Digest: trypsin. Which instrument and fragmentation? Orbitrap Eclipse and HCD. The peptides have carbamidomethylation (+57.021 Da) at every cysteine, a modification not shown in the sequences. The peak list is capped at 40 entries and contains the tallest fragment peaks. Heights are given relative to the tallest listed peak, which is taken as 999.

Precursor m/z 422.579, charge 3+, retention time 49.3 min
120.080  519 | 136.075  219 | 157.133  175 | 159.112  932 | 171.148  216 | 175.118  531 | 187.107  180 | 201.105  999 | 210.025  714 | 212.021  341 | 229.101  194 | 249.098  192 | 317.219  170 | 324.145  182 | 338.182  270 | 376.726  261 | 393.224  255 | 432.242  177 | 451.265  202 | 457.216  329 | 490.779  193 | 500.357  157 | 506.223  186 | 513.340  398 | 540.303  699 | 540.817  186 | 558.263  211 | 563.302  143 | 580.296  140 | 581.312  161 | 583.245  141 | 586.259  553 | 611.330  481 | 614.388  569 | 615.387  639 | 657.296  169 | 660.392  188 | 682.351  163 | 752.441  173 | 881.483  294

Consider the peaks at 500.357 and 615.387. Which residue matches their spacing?
Spacing 115.030 -> aspartate (D), residue mass 115.027.

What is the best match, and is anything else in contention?
SVVVEHDVLLR (very high)

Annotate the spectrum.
{"159.112": "a2", "615.387": "y5", "175.118": "y1", "881.483": "y7", "376.726": "y6++", "490.779": "y8++", "187.107": "b2", "432.242": "y7-H2O++", "752.441": "y6", "500.357": "y4"}

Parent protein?
Mucin-17 (MUC17, Q685J3), residues 4244 to 4254.